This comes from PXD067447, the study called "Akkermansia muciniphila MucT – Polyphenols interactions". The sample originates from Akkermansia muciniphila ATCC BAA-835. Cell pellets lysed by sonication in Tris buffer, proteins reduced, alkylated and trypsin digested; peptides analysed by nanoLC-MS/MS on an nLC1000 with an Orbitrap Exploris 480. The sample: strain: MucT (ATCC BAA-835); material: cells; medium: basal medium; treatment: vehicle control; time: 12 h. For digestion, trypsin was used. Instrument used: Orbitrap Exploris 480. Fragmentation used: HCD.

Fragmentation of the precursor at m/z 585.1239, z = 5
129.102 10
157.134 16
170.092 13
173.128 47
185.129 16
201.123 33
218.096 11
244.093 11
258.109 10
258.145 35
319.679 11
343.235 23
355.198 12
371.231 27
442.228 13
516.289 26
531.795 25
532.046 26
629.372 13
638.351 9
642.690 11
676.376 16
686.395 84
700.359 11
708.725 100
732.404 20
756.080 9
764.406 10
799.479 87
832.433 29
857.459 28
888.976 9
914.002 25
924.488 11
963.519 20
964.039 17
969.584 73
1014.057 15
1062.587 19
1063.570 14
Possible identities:
  LAAADITAAPTVLSVKGFRFEPAEKYR: 0.90
Formula: C134H213N35O38; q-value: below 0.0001; From protein: Glycoside hydrolase family 31 (Amuc_1008, B2UQU9); Measured neutral mass: 2920.583 Da; Order not shown by the fragments: L1-A2, A3-D5, I6-T7, S14-V15, G17-R27
Peak identities:
* 700.359 = y11++
* 764.406 = y12++
* 857.459 = y14++
* 914.002 = y15++
* 642.690 = y16+++
* 1014.057 = y17++
* 676.376 = y17+++
* 1062.587 = y18++
* 708.725 = y18+++
* 732.404 = y19+++
* 756.080 = y20+++
* 185.129 = b2
* 442.228 = b5
* 638.351 = b7-H2O
* 157.134 = a2
* 258.109 = int. AAD
Likely also present: TVGIIGLGNIGR, charge 2, m/z 585.35; its peaks: b2 201.123, b3 258.145, b4 371.231, y5 516.289, y6 629.372, y7 686.395, y8 799.479, y10 969.584